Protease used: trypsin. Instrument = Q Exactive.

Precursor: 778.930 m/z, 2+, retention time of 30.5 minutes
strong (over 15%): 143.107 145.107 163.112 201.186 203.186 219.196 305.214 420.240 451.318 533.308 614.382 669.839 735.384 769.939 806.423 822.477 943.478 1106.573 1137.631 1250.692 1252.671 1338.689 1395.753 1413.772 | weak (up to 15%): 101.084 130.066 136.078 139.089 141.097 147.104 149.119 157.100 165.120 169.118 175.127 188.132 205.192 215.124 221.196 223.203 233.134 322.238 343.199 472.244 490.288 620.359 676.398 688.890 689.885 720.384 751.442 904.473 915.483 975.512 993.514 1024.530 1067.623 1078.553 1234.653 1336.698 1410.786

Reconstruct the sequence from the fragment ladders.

The precursor's neutral mass is 1555.845 Da, given m/z 778.930 and charge 2+.

In the y series, reading runs from the C-terminus and begins at water plus a proton (19.018):
y1 451.318: +432.300 = K(+304.21)
y2 614.382: +163.064 = Y
y3 751.442: +137.060 = H
y4 822.477: +71.035 = A
y6 1024.530: +202.053 = tentatively D + S, order unknown
y7 1137.631: +113.101 = L/I
Last y -> MH+ (whole peptide): 419.22 = D with the terminal +304.21

Beginning at a proton (1.007), read the b ions from the N-terminus:
b1 420.240: +419.233 = D with the terminal +304.21
b3 620.359: +200.119 = tentatively L/I + S, or T + V, order unknown
b4 735.384: +115.025 = D
b5 806.423: +71.039 = A
b6 943.478: +137.055 = H
From the last b ion to the whole peptide (MH+, less water): 595.36 = tentatively K(+304.21) + Y, order unknown

b 620.359 plus y 1024.530 differs from the neutral mass plus two protons by 87.03 = S

Answer: the peptide is (+304.21)-DISDAHYK(+304.21), with calculated mass 1555.846 Da. The masses do not tell L from I, so that choice is not read from the ladders.

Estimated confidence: secure
Fragment assignments: immonium Y (136.078), cleaved tag (305.214), b1 (420.240), y1 (451.318), b6^2+ (472.244), y2 (614.382), b3 (620.359), b4 (735.384), y3 (751.442), b5 (806.423), y4 (822.477), a6 (915.483), b6 (943.478), y6 (1024.530), y7 (1137.631)